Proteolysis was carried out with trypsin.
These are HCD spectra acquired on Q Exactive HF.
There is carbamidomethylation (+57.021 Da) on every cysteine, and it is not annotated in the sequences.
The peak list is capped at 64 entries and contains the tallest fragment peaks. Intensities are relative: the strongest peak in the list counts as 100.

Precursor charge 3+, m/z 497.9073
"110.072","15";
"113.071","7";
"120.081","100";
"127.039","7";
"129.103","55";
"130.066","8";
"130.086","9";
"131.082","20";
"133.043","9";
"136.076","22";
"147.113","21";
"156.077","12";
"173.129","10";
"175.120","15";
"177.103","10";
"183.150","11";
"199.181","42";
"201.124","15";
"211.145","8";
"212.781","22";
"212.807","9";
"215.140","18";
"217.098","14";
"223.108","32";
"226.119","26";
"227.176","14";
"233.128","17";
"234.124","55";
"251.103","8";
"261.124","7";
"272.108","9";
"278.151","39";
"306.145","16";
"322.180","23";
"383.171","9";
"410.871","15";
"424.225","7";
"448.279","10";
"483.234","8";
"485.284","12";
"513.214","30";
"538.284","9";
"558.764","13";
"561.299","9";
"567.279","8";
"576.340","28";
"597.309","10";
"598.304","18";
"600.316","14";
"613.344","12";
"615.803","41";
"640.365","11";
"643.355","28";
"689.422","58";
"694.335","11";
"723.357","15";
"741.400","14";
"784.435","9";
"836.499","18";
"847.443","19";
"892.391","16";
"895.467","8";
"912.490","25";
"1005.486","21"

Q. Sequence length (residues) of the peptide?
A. Number of residues: 12.

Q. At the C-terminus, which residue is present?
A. K, that is, lysine.

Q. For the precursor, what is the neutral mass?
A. It is 1490.700 Da, since (m/z − 1.00728) × 3 gives that value.

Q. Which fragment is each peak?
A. 147.113 = y1 +K, 561.299 = y4 +ERE, 1005.486 = y8, 567.279 = y9^2+ +Q, 615.803 = y10^2+ +P, 410.871 = y10^3+, 600.316 = b5, 129.103 = y1-H2O, 130.086 = y1-NH3, 130.066 = y2-NH3^2+, 558.764 = y9-NH3^2+, 234.124 = a2, 120.081 = imm(F)

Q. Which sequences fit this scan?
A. NFPQLSEDEREK
Confidence in the match: 99%
Also possible: none